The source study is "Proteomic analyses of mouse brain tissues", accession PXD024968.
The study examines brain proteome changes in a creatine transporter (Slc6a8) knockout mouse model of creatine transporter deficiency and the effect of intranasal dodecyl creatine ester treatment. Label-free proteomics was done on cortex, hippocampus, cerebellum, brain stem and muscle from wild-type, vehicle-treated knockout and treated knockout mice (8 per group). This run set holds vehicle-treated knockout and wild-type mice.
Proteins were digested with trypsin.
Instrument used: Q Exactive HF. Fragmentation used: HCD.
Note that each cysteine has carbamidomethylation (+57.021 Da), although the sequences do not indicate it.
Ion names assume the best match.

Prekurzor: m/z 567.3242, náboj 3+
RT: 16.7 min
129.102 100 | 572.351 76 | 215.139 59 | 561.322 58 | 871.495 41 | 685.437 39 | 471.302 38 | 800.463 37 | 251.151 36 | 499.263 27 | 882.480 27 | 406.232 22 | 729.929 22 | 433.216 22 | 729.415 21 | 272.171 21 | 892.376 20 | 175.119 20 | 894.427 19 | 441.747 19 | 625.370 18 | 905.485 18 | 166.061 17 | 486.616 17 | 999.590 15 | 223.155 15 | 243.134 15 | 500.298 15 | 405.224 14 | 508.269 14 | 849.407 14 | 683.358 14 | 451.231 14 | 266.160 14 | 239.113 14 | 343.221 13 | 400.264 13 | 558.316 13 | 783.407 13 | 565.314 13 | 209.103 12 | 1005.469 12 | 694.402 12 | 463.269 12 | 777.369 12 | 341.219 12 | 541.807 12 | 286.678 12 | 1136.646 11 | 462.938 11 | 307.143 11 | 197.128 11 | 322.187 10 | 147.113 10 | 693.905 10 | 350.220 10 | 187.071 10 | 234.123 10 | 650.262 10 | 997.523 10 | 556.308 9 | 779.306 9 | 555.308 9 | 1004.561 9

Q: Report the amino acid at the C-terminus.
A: Arginine, i.e. R.

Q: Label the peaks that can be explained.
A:
m/z 175.119: y1+
m/z 272.171: y2+
m/z 400.264: y3+
m/z 471.302: y4+
m/z 572.351: y5+
m/z 286.678: y5++
m/z 685.437: y6+
m/z 343.221: y6++
m/z 800.463: y7+
m/z 871.495: y8+
m/z 999.590: y9+
m/z 500.298: y9++
m/z 1136.646: y10+
m/z 625.370: y11++
m/z 693.905: y12++
m/z 462.938: y12+++
m/z 729.415: y13++
m/z 486.616: y13+++
m/z 243.134: b2+
m/z 451.231: b4+
m/z 508.269: b9++
m/z 433.216: b4-H2O+
m/z 683.358: b6-H2O+
m/z 406.232: b7-H2O++
m/z 882.480: b8-H2O+
m/z 441.747: b8-H2O++
m/z 997.523: b9-H2O+
m/z 499.263: b9-H2O++
m/z 556.308: b10-NH3++
m/z 215.139: a2+
m/z 561.322: precursor-H2O+++
m/z 187.071: AD internal
m/z 209.103: AH internal
m/z 223.155: HI-CO internal
m/z 251.151: HI internal
m/z 266.160: HK internal
m/z 322.187: LAH internal
m/z 463.269: y12+++ 13C
m/z 694.402: y12++ 13C

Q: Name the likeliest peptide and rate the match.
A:
#1 ELAHIHKADITAKPR, 99%